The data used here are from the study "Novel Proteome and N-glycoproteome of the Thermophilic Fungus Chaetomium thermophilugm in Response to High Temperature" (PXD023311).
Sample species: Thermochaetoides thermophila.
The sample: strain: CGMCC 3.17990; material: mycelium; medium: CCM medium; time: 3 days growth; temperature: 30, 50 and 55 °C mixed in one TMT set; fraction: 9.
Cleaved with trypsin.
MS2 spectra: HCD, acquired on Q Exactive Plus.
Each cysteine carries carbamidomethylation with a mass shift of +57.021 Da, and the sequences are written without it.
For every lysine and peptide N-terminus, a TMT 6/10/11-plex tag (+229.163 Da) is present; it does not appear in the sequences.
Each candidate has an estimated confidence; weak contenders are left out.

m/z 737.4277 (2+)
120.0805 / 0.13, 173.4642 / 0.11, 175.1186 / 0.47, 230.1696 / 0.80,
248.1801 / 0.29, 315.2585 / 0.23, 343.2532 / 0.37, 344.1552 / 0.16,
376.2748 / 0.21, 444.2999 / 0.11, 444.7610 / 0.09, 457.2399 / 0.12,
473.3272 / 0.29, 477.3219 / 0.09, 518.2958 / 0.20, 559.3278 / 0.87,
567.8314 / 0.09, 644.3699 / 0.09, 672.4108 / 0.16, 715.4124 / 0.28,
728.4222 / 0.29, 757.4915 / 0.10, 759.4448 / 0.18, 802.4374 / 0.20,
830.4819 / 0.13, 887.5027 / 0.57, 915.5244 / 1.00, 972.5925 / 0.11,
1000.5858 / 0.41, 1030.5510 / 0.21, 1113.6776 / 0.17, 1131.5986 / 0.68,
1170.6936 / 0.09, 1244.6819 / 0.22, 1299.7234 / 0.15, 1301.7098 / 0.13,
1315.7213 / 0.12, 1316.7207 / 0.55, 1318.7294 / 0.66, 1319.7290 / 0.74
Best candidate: LTDLSAGLLGER (confidence 99%)
Modified residues: only the fixed ones
Molecular formula: C61[13C]4H113N16[15N]O21
Calculated monoisotopic mass: 1472.8401 Da
Error: +0.5 ppm
Bond coverage: 11 of 11
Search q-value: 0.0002
Taxon: Chaetomium thermophilum
Precursor neutral mass: 1472.841 Da
Peak labels:
175.12  y1
230.17  cleaved tag
315.26  a1
343.25  b1
344.16  y3-17
444.30  b2
457.24  y4-17
559.33  b3
644.37  y6
672.41  b4
715.41  y7
728.42  precursor-18^2+
759.44  b5
802.44  y8
830.48  b6
887.50  b7
915.52  y9
972.59  a8
1000.59  b8
1030.55  y10
1113.68  b9
1131.60  y11
1170.69  b10
1299.72  b11